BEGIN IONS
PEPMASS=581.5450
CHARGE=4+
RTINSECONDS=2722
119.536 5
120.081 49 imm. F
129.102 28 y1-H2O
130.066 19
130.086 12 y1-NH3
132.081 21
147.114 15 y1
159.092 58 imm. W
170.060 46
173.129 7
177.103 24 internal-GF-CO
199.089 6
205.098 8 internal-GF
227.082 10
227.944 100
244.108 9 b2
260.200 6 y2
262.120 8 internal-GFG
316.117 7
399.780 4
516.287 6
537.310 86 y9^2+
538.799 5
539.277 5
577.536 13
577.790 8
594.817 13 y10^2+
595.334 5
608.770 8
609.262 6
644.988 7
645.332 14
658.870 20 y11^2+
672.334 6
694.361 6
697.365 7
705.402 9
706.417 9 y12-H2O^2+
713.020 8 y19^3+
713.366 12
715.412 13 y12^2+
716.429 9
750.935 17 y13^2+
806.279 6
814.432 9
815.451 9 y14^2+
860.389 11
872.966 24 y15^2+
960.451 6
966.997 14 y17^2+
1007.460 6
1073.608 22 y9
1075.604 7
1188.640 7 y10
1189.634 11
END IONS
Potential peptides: {"WGFGMDEALKDPVGREQFLK": "99%"}
Theoretical neutral mass: 2322.1467 Da
Intensity explained: 53%
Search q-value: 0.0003
Observed mass: 2322.151 Da
Stretches of unproven order: G4-M5, P12-F18

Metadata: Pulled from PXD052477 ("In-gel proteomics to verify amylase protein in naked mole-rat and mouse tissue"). Species listed for the study: Mus musculus and Heterocephalus glaber. Proteins were proteolysed with trypsin. Instrument and fragmentation method: Orbitrap Exploris 480, HCD.